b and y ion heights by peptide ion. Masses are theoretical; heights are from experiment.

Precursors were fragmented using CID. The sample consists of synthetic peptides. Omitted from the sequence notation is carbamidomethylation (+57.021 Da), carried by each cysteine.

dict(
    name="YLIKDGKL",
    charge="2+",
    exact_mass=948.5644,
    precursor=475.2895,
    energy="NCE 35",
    peakList=[(277.155, 480, "b2"), (280.674, 10, "y5^2"), (317.218, 290, "y3"), (337.216, 80, "y6^2"), (345.695, 20, "b6^2"), (390.239, 40, "b3"), (393.758, 100, "y7^2"), (409.742, 240, "b7^2"), (432.245, 100, "y4"), (518.334, 20, "b4"), (560.340, 290, "y5"), (633.361, 370, "b5"), (673.424, 1000, "y6"), (690.382, 20, "b6"), (786.508, 70, "y7"), (818.477, 110, "b7")]
)

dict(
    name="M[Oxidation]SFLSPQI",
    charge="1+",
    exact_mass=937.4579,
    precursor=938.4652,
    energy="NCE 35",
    peakList=[(357.213, 1000, "y3"), (382.143, 150, "b3"), (444.245, 470, "y4"), (495.227, 40, "b4"), (557.329, 120, "y5"), (582.259, 890, "b5"), (679.312, 80, "b6"), (704.398, 130, "y6"), (791.430, 100, "y7"), (807.371, 740, "b7")]
)

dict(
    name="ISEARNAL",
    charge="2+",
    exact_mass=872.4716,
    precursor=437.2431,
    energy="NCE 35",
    peakList=[(132.102, 77, "y1"), (201.123, 385, "b2"), (203.139, 58, "y2"), (237.145, 38, "y4^2"), (317.182, 19, "y3"), (330.166, 38, "b3"), (337.185, 115, "y6^2"), (371.696, 692, "b7^2"), (380.701, 539, "y7^2"), (401.203, 115, "b4"), (473.283, 115, "y4"), (544.320, 346, "y5"), (557.304, 77, "b5"), (671.347, 115, "b6"), (673.363, 1000, "y6"), (742.384, 423, "b7"), (760.395, 539, "y7")]
)

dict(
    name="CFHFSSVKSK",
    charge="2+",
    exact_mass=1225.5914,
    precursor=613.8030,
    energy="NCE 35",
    peakList=[(234.145, 191, "y2"), (274.674, 34, "y5^2"), (308.106, 90, "b2"), (340.136, 22, "b5^2"), (362.240, 90, "y3"), (383.652, 45, "b6^2"), (433.187, 22, "b7^2"), (445.165, 360, "b3"), (460.253, 1000, "y8^2"), (461.308, 90, "y4"), (497.234, 67, "b8^2"), (533.788, 146, "y9^2"), (540.750, 326, "b9^2"), (548.340, 259, "y5"), (592.234, 730, "b4"), (635.372, 393, "y6"), (679.266, 112, "b5"), (766.298, 90, "b6"), (782.441, 686, "y7"), (865.366, 225, "b7"), (919.500, 528, "y8"), (993.461, 281, "b8"), (1080.493, 180, "b9")]
)

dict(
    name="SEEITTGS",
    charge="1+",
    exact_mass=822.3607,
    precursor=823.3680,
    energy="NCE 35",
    peakList=[(264.119, 20, "y3"), (346.124, 270, "b3"), (365.167, 330, "y4"), (459.209, 290, "b4"), (478.251, 160, "y5"), (560.256, 660, "b5"), (607.293, 240, "y6"), (661.304, 940, "b6"), (718.325, 1000, "b7")]
)

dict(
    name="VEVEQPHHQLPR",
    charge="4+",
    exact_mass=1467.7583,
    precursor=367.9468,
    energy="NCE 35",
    peakList=[(229.118, 180, "b2"), (272.172, 50, "y2"), (295.500, 20, "y7^3"), (325.690, 10, "y5^2"), (338.186, 10, "y8^3"), (381.200, 10, "y9^3"), (394.220, 30, "y6^2"), (399.872, 30, "b10^3"), (414.223, 1000, "y10^3"), (442.746, 240, "y7^2"), (457.229, 80, "b4"), (478.733, 20, "b8^2"), (506.775, 70, "y8^2"), (542.762, 20, "b9^2"), (571.297, 90, "y9^2")]
)

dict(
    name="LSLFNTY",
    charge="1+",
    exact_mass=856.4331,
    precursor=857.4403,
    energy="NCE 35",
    peakList=[(283.129, 20, "y2"), (314.207, 40, "b3"), (397.172, 130, "y3"), (461.276, 140, "b4"), (544.240, 250, "y4"), (575.319, 490, "b5"), (657.324, 270, "y5"), (676.366, 1000, "b6"), (744.356, 230, "y6")]
)

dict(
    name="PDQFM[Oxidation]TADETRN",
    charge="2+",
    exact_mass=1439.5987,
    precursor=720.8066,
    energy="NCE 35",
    peakList=[(213.087, 70, "b2"), (289.162, 100, "y2"), (341.146, 380, "b3"), (353.162, 20, "y6^2"), (390.210, 540, "y3"), (477.203, 10, "y8^2"), (488.214, 220, "b4"), (519.252, 670, "y4"), (550.737, 20, "y9^2"), (614.767, 150, "y10^2"), (634.279, 660, "y5"), (635.249, 380, "b5"), (654.780, 660, "b11^2"), (672.280, 70, "y11^2"), (705.316, 490, "y6"), (736.297, 30, "b6"), (806.364, 1000, "y7"), (807.334, 390, "b7"), (922.361, 450, "b8"), (953.399, 690, "y8"), (1051.404, 170, "b9"), (1100.468, 570, "y9"), (1152.451, 50, "b10"), (1228.526, 140, "y10"), (1343.553, 110, "y11")]
)

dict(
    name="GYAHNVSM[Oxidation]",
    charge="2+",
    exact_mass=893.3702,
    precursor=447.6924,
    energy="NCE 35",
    peakList=[(166.053, 430, "y1"), (221.092, 70, "b2"), (253.085, 700, "y2"), (292.129, 30, "b3"), (337.650, 10, "y6^2"), (352.154, 50, "y3"), (365.169, 20, "b7^2"), (419.182, 60, "y7^2"), (429.188, 170, "b4"), (466.197, 60, "y4"), (543.231, 60, "b5"), (603.255, 60, "y5"), (642.299, 1000, "b6"), (674.293, 240, "y6"), (729.331, 860, "b7")]
)

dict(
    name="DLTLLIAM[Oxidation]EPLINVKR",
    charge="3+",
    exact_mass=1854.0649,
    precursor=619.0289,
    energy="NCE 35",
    peakList=[(229.118, 50, "b2"), (258.666, 10, "y4^2"), (330.166, 70, "b3"), (420.277, 60, "y7^2"), (443.250, 60, "b4"), (484.798, 30, "y8^2"), (516.325, 10, "y4"), (556.334, 160, "b5"), (558.316, 140, "y9^2"), (593.834, 570, "y10^2"), (650.376, 890, "y11^2"), (669.418, 90, "b6"), (706.918, 550, "y12^2"), (740.455, 40, "b7"), (763.460, 490, "y13^2"), (813.984, 1000, "y14^2"), (839.546, 20, "y7")]
)

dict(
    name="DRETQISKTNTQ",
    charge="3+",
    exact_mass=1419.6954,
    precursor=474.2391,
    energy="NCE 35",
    peakList=[(147.076, 40, "y1"), (248.124, 30, "y2"), (251.616, 20, "b4^2"), (315.646, 190, "b5^2"), (339.674, 110, "y6^2"), (372.188, 370, "b6^2"), (396.217, 170, "y7^2"), (401.178, 30, "b3"), (415.704, 210, "b7^2"), (460.246, 30, "y8^2"), (463.215, 1000, "y4"), (502.226, 50, "b4"), (530.275, 10, "b9^2"), (575.291, 20, "y10^2"), (587.297, 220, "b10^2"), (591.310, 120, "y5"), (630.284, 510, "b5"), (637.820, 750, "b11^2"), (678.342, 430, "y6"), (743.368, 110, "b6"), (791.426, 150, "y7"), (830.400, 30, "b7")]
)